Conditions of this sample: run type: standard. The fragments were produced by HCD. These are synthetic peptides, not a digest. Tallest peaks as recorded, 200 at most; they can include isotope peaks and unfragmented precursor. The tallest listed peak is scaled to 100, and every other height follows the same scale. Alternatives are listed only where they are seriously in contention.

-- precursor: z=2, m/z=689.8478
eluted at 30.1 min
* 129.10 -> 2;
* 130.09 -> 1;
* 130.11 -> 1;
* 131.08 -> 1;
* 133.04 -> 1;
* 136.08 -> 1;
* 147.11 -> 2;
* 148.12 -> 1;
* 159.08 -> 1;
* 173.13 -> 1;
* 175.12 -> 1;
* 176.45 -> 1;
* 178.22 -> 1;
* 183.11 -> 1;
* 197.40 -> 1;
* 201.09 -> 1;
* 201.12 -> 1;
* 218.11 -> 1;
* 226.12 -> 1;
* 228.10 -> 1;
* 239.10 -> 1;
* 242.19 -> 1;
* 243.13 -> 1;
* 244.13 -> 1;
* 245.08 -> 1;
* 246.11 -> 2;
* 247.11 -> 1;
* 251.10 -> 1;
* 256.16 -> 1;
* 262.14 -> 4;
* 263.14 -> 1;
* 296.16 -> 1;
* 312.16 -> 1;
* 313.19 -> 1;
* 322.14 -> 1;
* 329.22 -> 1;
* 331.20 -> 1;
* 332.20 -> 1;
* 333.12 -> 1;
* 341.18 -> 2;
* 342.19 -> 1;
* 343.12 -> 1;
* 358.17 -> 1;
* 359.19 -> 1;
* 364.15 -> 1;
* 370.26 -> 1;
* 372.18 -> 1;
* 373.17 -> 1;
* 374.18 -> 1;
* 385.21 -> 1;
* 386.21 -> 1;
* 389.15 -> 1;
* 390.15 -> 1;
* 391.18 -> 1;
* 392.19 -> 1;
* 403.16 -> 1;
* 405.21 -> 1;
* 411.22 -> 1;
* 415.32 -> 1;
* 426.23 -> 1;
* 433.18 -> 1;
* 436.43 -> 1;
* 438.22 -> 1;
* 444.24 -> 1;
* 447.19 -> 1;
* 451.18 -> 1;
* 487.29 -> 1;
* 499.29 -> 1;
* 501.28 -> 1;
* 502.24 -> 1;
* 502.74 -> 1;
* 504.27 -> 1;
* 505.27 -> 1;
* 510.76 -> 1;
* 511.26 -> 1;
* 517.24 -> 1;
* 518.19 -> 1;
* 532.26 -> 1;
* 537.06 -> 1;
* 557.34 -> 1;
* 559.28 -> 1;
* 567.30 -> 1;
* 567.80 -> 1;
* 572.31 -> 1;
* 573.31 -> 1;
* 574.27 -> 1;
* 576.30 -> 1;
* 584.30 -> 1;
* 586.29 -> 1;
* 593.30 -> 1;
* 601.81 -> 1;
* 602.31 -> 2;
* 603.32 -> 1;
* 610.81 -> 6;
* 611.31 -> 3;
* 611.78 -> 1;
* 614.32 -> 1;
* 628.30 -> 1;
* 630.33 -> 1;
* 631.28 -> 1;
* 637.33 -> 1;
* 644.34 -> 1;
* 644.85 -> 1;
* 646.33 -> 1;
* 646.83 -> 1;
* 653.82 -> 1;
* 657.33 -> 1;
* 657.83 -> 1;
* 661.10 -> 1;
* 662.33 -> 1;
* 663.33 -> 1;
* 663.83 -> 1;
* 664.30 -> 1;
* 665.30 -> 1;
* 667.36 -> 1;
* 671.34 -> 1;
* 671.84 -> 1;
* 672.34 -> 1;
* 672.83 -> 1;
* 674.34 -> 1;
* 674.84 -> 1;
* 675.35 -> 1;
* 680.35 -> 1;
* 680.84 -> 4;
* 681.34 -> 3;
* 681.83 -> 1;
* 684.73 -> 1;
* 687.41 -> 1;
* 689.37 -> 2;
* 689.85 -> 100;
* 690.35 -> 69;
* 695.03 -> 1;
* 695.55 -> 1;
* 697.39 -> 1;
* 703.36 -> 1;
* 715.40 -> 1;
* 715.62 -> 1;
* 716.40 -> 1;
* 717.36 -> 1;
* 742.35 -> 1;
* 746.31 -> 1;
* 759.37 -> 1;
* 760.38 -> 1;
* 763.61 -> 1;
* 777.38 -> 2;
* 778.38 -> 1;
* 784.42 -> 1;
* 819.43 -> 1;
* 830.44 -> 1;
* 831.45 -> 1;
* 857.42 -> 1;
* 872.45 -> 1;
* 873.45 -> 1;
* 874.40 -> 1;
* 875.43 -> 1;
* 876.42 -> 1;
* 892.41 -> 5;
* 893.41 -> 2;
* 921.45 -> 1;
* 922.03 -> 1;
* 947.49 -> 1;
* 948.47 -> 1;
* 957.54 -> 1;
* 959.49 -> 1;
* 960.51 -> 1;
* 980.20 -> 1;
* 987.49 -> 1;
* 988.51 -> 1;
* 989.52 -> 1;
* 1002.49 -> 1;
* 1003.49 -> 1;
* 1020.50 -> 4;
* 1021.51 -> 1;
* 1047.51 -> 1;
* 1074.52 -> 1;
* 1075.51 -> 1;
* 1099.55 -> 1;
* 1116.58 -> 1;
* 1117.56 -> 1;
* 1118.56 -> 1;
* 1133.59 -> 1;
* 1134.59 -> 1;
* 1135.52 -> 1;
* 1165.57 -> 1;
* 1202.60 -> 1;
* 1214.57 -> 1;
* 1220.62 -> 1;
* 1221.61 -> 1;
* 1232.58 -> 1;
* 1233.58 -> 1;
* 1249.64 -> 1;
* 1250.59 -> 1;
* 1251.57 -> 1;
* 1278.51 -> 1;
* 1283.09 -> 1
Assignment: SASLKDLC[+57.0215]LEDK (very high)
Matched intensity: 94% | Backbone bonds with an ion: 11 of 11 | Observed mass: 1377.681 Da | Order not fixed by the main ion series: none
Peaks accounted for: 689.85 parent^2 | 690.35 parent^2+i | 610.81 y10^2 | 892.41 y7 | 680.84 parent-H2O^2 | 1020.50 y8 | 262.14 y2 | 611.31 y10^2+i | 681.34 parent-H2O^2+i | 246.11 b3 | 129.10 y1-H2O | 777.38 y6 | 893.41 y7+i | 341.18 b4-H2O | 147.11 y1 | 602.31 b6 | 1232.58 b11 | 1117.56 b10 | 159.08 b2 | 1021.51 y8+i | 567.30 y9^2 | 664.30 y5 | 510.76 y8^2 | 228.10 b3-H2O | 1220.62 y10 | 646.33 y11^2 | 391.18 y3 | 715.40 b7 | 131.08 a2 | 1233.58 b11+i | 1133.59 y9 | 567.80 y9^2+i | 875.43 b8 | 1118.56 b10+i | 373.17 y3-H2O | 504.27 y4 | 988.51 b9 | 331.20 a4 | 359.19 b4 | 646.83 y11^2+i | 1221.61 y10+i | 778.38 y6+i | 601.81 y10-H2O^2 | 1134.59 y9+i | 759.37 y6-H2O | 511.26 y8^2+i | 130.09 y1-NH3 | 244.13 y2-H2O | 173.13 int SL-CO | 242.19 int LK | 263.14 y2+i | 665.30 y5+i | 874.40 y7-H2O | 487.29 b5 | 1002.49 y8-H2O | 989.52 b9+i | 876.42 b8+i | 603.32 b6+i | 716.40 b7+i | 201.12 int SL | 502.24 int DLC[+57.0215]L | 342.19 b4-H2O+i | 687.41 a7 | 1099.55 b10-H2O | 444.24 int SLKD | 518.19 int C[+57.0215]LED | 857.42 b8-H2O | 247.11 b3+i | 389.15 int DLC[+57.0215] | 584.30 b6-H2O | 637.33 y11-H2O^2 | 697.39 b7-H2O | 559.28 b10^2 | 760.38 y6-H2O+i | 505.27 y4+i | 329.22 int SLK | 438.22 b8^2 | 403.16 int C[+57.0215]LE | 1003.49 y8-H2O+i | 218.11 a3 | 332.20 a4+i | 243.13 int LE | 517.24 int KDLC[+57.0215] | 392.19 y3+i | 1214.57 b11-H2O | 130.11 y1-H2O+i | 390.15 int DLC[+57.0215]+i | 245.08 int ED | 148.12 y1+i | 374.18 y3-H2O+i | 1202.60 y10-H2O | 183.11 int SL-H2O | 133.04 imm. C(cam)